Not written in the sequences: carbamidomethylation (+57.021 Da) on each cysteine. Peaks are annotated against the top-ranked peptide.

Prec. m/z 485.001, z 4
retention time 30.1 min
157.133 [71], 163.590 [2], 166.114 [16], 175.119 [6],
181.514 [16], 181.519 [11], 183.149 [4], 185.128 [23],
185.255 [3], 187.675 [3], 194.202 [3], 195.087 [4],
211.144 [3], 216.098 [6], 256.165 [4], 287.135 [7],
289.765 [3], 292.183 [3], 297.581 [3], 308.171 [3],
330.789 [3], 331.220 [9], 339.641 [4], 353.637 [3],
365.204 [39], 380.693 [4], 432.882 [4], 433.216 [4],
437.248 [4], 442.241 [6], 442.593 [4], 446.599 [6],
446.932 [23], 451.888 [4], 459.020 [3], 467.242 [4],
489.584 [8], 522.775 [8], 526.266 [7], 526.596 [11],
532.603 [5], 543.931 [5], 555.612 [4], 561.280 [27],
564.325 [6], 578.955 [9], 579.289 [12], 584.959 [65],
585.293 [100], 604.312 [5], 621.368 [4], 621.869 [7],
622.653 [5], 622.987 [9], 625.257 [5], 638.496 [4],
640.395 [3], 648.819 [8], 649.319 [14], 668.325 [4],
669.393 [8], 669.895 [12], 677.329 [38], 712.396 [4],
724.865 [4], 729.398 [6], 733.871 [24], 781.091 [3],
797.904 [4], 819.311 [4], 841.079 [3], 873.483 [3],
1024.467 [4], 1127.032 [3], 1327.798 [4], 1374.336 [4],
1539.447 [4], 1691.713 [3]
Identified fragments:
| m/z | ion |
|---|---|
| 157.13 | a2 |
| 166.11 | y2++ |
| 175.12 | y1 |
| 185.13 | b2 |
| 195.09 | internal GH |
| 216.10 | internal SQ |
| 256.17 | b3 |
| 287.14 | internal ASQ |
| 308.17 | internal LGH |
| 331.22 | y2 |
| 365.20 | y6++ |
| 432.88 | y11+++ |
| 433.22 | y11+++ M+1 |
| 451.89 | y12+++ |
| 467.24 | y17++++ |
| 489.58 | y13+++ |
| 522.78 | y9++ |
| 561.28 | y15+++ |
| 584.96 | y16+++ |
| 585.29 | y16+++ M+1 |
| 622.65 | y17+++ |
| 622.99 | y17+++ M+1 |
| 648.82 | y11++ |
| 668.33 | y12-H2O++ |
| 677.33 | y12++ |
| 724.87 | y13-H2O++ |
| 729.40 | y6 |
| 733.87 | y13++ |
| 797.90 | y14++ |
Suggested sequence: ALASQLGHDLSDSPVDRR (near certain)
Mods: none
Elemental formula: C80H133N27O29
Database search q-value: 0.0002
Taxon: Chlamydomonas reinhardtii
Residues the ladder does not order: H8-D9, L10-D12, S13-D16

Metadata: Sample organism: Chlamydomonas reinhardtii. Recorded for this sample: strain: CC-4422 (dhc1b-3, mt+); genotype: dhc1b-3 temperature-sensitive dynein-2 heavy chain mutant; material: cilia; treatment: 34 °C for 10 hours, in situ DSSO cross-linking; medium: Tris-acetate-phosphate (TAP); extract: DSSO cross-linked peptides, size exclusion chromatography fraction; fraction: SEC C4. For digestion, trypsin was used. Acquired on Orbitrap Eclipse.